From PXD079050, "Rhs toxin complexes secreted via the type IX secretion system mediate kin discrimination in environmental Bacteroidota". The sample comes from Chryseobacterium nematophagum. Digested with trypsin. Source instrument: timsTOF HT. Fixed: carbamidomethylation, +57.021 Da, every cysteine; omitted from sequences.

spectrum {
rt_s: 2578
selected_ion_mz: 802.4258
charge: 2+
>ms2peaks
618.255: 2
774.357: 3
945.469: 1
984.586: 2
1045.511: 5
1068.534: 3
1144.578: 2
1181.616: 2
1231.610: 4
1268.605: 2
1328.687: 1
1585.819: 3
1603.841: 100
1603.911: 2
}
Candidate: NRPIEESLELFEK, probability 90%
Molecular formula: C71H114N18O24
Monoisotopic mass: 1602.8253 Da
Error: +7.3 ppm
Matched intensity: 81%
Identified fragments: precursor at 1603.841, b9 at 1068.534, b10 at 1181.616, b11 at 1328.687